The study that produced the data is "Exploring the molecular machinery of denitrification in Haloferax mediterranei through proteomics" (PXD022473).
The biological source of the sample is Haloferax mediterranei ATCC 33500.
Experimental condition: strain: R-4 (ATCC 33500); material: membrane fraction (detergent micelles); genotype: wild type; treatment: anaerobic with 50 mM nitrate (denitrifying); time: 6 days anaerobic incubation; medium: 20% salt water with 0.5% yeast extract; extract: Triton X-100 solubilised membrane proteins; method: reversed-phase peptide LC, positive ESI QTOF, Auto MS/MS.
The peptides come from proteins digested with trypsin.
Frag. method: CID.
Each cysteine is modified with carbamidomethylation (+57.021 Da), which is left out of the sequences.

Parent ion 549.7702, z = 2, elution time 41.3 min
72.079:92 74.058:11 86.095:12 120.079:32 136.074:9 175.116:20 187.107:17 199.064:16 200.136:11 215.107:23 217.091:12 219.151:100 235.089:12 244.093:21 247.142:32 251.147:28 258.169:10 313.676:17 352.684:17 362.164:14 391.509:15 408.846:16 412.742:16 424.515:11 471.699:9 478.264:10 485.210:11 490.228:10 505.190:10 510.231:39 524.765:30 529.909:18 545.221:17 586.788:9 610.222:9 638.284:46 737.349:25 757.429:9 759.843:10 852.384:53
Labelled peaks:
mz,ion
175.116,y1
510.231,y4
638.284,y5
737.349,y6
852.384,y7
247.142,b2
362.164,b3
219.151,a2
490.228,FDVQ internal
72.079,V immonium
120.079,F immonium
136.074,Y immonium
Best candidate: VFDVQGDYR [0.99]
Elemental formula: C49H71N13O16; Calculated mass: 1097.5142 Da; Precursor mass error: +10.6 ppm; Intensity explained: 54%; Bond coverage: 5 of 8; Protein's organism: Haloferax mediterranei; Measured neutral mass: 1097.526 Da; Order taken from the database: V1-F2, G6-Y8